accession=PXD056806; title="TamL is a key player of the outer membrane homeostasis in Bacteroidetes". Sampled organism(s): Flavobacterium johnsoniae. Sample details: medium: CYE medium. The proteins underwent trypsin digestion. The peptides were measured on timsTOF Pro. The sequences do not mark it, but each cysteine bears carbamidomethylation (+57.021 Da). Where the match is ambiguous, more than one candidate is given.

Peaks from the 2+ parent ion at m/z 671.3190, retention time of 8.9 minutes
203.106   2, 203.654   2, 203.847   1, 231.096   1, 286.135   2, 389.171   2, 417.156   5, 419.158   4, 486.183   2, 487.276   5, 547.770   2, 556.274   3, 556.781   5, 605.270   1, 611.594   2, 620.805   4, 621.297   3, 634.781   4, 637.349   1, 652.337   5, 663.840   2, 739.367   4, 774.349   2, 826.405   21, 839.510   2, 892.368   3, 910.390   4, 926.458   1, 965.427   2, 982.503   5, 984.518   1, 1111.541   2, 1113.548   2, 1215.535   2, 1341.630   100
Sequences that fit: {"TEEGVSSGYREK": "secure, 99%"}
Mods: none
Molecular formula: C55H88N16O23
Monoisotopic mass: 1340.6208 Da
Explained intensity: 77%
Protein: Glutamate--tRNA ligase (gltX, A5FL73)
Residues whose order the peaks leave open: G8-Y9, R10-K12
Matched peaks:
| m/z | ion |
|---|---|
| 203.106 | a2 |
| 231.096 | b2 |
| 417.156 | b4 |
| 547.770 | y10-NH3 2+ |
| 556.274 | y10 2+ |
| 620.805 | y11 2+ |
| 652.337 | y5 |
| 739.367 | y6 |
| 826.405 | y7 |
| 892.368 | b9-H2O |
| 910.390 | b9 |
| 982.503 | y9 |
| 1111.541 | y10 |
| 1341.630 | precursor |